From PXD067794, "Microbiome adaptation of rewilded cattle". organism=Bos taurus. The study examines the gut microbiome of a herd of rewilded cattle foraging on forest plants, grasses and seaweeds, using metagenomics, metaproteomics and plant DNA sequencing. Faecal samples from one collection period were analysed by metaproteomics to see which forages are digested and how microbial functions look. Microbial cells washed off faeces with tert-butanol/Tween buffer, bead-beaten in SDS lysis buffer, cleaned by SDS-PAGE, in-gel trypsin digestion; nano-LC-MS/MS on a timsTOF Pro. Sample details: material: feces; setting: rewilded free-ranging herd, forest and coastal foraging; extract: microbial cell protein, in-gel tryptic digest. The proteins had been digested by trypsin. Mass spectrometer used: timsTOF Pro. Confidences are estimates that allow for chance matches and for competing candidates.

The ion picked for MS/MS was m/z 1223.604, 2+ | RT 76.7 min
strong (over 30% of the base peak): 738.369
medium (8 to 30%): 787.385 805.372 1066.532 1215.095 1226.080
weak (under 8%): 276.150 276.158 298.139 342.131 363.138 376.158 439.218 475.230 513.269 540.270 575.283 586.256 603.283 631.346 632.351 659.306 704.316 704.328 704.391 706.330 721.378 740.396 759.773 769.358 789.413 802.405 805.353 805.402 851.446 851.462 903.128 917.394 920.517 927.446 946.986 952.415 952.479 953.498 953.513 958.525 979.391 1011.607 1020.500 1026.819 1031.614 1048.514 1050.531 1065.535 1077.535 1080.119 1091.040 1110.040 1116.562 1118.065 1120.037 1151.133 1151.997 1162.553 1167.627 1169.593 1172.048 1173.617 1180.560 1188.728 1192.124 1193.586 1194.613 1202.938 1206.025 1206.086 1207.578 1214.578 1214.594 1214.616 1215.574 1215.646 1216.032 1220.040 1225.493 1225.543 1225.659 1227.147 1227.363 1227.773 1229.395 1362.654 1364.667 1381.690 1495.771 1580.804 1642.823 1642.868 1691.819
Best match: DVM[+15.9949]LQTTFLDSINTLPTTYEK
ID confidence: firm
Formula: C108H172N24O38S
Bonds covered: 13 of 20
What each peak is: 738.369 = y(6), 1215.095 = parent-NH3 2+, 805.372 = b(7), 1066.532 = y(9), 439.218 = y(3), 603.283 = b(5), 276.158 = y(2), 1116.562 = y(19) 2+, 704.328 = b(6), 1214.594 = parent-H2O 2+, 851.446 = y(7), 1691.819 = b(15)-NH3, 475.230 = b(4), 1065.535 = b(9), 1381.690 = y(12), 586.256 = b(5)-NH3, 1364.667 = y(12)-NH3, 1048.514 = b(9)-NH3, 298.139 = b(3)-CH4SO, 1162.553 = b(10)-H2O, 540.270 = y(4), 1180.560 = b(10), 1362.654 = b(12)-H2O